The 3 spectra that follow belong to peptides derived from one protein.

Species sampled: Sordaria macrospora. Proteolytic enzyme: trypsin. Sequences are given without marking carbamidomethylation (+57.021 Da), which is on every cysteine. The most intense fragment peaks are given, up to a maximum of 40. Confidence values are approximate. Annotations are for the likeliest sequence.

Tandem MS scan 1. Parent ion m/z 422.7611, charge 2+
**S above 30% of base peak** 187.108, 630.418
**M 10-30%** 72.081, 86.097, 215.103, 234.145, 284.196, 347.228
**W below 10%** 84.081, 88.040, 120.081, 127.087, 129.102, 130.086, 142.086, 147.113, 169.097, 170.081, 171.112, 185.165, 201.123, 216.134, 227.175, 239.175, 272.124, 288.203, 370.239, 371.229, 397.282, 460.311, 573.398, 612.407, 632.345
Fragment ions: 72.081 is Imm-V, 84.081 is Imm-K-17, 86.097 is Imm-L/I, 88.040 is a1, 129.102 is y1-18, 130.086 is y1-17, 147.113 is y1, 171.112 is int GL, 187.108 is a2, 201.123 is int LS, 215.103 is b2, 216.134 is y2-18, 227.175 is int LI, 234.145 is y2, 272.124 is b3, 284.196 is int GLI, 347.228 is y3, 397.282 is int GLIL, 460.311 is y4, 573.398 is y5, 612.407 is y6-18, 630.418 is y6
Peptide: DVGLILSK
Confidence: confident

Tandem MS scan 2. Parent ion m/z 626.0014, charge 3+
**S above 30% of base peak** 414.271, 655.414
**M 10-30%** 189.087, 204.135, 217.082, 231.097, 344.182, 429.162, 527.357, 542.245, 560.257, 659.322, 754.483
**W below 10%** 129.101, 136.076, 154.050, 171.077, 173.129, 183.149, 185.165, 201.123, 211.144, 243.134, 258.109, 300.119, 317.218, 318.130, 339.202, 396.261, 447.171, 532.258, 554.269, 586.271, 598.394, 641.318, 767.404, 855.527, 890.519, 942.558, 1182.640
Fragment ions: 129.101 is y1-18, 173.129 is int TV-28, 183.149 is int LP-28, 189.087 is a2, 201.123 is int TV, 204.135 is y2, 211.144 is int LP, 217.082 is b2, 231.097 is int ET, 243.134 is int EL, 300.119 is b3-18, 317.218 is y3, 318.130 is b3, 339.202 is int GALP, 344.182 is int TEL, 396.261 is y4-18, 414.271 is y4, 429.162 is b4-18, 447.171 is b4, 527.357 is y5, 532.258 is a5, 542.245 is b5-18, 560.257 is b5, 598.394 is y6, 641.318 is b6-18, 655.414 is y7, 659.322 is b6, 754.483 is y8, 855.527 is y9, 942.558 is y10
Peptide: SETELVSSTSTVGALPIGK
Confidence: confident

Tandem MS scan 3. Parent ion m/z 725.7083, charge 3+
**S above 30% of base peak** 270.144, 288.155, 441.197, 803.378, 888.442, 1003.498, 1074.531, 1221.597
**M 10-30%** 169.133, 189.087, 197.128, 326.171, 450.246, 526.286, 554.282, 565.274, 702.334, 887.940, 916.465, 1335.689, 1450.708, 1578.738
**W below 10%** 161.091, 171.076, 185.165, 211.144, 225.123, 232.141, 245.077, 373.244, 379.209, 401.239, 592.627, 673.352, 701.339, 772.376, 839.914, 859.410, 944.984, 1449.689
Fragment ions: 161.091 is a2, 169.133 is int PV-28, 171.076 is b2-18, 189.087 is b2, 197.128 is int PV, 211.144 is int LP, 232.141 is y2, 245.077 is int ED, 270.144 is b3-18, 288.155 is b3, 326.171 is int PVE, 373.244 is a4, 379.209 is y3, 401.239 is b4, 441.197 is int PVED, 450.246 is y4, 554.282 is int PVEDL, 565.274 is y5, 702.334 is y6, 803.378 is y7, 887.940 is y16^2+, 916.465 is y8, 1003.498 is y9, 1074.531 is y10, 1221.597 is y11, 1578.738 is y14
Peptide: TSVLPVEDLFASITHDAFGR
Confidence: confident

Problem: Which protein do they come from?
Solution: Autophagy-related protein 2 (SMACR_05551, A0A8S8ZW19).